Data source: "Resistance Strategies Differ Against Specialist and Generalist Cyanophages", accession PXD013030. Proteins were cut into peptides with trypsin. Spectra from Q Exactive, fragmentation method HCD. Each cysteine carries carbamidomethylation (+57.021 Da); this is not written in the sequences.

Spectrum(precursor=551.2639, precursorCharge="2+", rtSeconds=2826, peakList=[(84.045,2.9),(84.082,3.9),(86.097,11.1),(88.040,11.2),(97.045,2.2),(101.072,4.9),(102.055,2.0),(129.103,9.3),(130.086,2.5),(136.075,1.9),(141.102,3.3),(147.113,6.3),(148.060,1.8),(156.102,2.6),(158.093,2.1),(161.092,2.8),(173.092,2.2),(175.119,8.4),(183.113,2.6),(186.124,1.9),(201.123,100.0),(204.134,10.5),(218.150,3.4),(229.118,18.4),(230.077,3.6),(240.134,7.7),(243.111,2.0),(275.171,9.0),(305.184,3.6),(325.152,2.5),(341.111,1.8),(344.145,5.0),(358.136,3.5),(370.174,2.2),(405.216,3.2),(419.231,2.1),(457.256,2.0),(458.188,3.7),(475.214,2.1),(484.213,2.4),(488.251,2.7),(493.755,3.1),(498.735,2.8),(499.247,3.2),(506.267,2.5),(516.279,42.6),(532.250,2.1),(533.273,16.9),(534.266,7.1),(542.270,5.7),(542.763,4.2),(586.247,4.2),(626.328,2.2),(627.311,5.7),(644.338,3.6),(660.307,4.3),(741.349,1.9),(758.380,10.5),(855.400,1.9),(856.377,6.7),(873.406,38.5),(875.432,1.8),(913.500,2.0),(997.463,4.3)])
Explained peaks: 147.113 = y1 +K; 218.150 = y2 +A; 305.184 = y3 +S; 516.279 = y5 +PN; 644.338 = y6 +Q; 758.380 = y7 +N; 873.406 = y8 +D; 229.118 = b2 +DI; 344.145 = b3 +D; 458.188 = b4 +N; 586.247 = b5 +Q; 129.103 = y1-18; 130.086 = y1-17; 499.247 = y5-17; 626.328 = y6-18; 627.311 = y6-17; 741.349 = y7-17; 855.400 = y8-18; 856.377 = y8-17; 88.040 = a1; 201.123 = a2; 230.077 = int(DN); 243.111 = int(NQ); 358.136 = int(DNQ); 370.174 = int(PNSA); 84.045 = Imm-Q-17; 84.082 = Imm-K-17; 86.097 = Imm-L/I; 101.072 = Imm-Q
Putative peptide: DIDNQPNSAK [99%]
Elemental formula: C44H72N14O19
Mass error: +3.1 ppm
Cleavages seen: 7 of 9
Precursor neutral mass: 1100.513 Da